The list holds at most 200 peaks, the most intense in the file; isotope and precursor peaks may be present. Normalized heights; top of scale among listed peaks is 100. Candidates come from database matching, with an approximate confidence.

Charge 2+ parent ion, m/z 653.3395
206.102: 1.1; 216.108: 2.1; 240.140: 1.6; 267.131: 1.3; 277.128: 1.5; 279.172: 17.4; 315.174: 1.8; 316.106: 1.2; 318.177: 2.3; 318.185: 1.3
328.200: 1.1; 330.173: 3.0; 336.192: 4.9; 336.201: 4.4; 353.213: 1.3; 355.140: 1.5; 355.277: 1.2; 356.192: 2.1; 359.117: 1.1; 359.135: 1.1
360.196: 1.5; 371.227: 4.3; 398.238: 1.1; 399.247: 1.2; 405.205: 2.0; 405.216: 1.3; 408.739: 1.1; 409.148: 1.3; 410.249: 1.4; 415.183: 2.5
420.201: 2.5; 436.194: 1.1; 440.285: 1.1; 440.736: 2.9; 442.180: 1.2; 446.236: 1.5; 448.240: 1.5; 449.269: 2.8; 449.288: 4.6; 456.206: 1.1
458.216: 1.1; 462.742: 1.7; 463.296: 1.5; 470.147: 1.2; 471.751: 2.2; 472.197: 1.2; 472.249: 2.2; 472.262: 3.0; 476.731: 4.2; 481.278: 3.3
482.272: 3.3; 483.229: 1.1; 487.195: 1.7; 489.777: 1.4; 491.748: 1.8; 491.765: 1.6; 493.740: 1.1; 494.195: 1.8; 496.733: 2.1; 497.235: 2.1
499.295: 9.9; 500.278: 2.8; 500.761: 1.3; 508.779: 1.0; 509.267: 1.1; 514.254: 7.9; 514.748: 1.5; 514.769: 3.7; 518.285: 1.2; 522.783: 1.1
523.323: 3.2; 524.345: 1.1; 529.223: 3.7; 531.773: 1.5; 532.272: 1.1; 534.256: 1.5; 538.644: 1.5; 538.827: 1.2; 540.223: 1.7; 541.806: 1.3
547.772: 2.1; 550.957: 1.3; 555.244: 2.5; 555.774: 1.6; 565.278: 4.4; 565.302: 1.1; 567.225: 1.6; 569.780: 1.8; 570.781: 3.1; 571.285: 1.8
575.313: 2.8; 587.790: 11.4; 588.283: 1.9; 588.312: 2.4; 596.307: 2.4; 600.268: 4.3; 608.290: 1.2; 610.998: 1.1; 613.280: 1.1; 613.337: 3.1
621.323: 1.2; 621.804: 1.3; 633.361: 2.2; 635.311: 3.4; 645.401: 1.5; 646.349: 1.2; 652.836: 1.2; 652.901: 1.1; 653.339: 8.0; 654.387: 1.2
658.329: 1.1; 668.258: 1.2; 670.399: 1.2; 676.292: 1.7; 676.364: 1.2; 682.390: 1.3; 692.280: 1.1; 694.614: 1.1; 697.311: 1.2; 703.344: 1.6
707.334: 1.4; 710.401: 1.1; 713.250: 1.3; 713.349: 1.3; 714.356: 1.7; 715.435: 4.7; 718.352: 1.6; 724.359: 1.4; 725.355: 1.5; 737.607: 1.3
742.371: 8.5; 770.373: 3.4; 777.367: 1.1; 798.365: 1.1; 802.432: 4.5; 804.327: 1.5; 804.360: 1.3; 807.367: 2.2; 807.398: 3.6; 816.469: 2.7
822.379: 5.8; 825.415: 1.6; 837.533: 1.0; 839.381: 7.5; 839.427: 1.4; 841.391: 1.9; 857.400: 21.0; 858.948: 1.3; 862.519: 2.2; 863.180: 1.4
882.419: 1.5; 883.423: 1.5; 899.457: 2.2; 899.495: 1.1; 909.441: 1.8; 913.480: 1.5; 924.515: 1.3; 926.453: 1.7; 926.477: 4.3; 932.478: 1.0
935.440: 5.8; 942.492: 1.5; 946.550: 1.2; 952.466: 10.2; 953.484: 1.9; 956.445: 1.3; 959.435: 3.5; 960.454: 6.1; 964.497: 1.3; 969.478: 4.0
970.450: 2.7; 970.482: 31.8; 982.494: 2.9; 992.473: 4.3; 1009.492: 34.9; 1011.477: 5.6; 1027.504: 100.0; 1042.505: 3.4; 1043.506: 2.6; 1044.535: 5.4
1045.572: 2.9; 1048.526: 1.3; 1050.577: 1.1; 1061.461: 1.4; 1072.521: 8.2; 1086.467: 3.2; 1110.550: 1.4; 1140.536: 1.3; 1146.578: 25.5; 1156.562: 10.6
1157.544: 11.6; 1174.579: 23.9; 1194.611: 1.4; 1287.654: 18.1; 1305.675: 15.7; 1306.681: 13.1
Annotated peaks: b9 (1027.504), b9-H2O (1009.492), b8 (970.482), a10 (1146.578), b10 (1174.579), b7 (857.400), y2 (279.172), precursor (1305.675), precursor+i (1306.681), b10-NH3 (1157.544), b10²⁺ (587.790), b10-H2O (1156.562), b8-H2O (952.466), b4 (499.295), b6 (742.371), precursor²⁺ (653.339), b9²⁺ (514.254), b7-H2O (839.381), y8 (935.440), y3 (336.192), b3 (371.227), b8-H2O²⁺ (476.731), y7 (807.398), b4-H2O (481.278), b5 (613.337), y4 (449.269), b7-H2O²⁺ (420.201), int(EDLG) (415.183), b5-NH3 (596.307), int(LQN) (356.192), a8 (942.492), b6-NH3 (725.355), b6-H2O (724.359), y9 (1048.526), b3-H2O (353.213), int(NED) (359.117)
Potential peptides: {"EKLQNEDLGFL": "near certain, 99%"}
Modified residues: none
Calculated mass: 1304.6612 Da
Precursor mass error: +2.5 ppm
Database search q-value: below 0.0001
Taxon: Bos taurus
Precursor neutral mass: 1304.664 Da
Stretches of unproven order: E1-K2

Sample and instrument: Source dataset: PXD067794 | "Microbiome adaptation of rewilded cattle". Source organism: Bos taurus. Recorded for this sample: material: feces; setting: rewilded free-ranging herd, forest and coastal foraging; extract: microbial cell protein, in-gel tryptic digest. The protease here was trypsin. MS used: timsTOF Pro.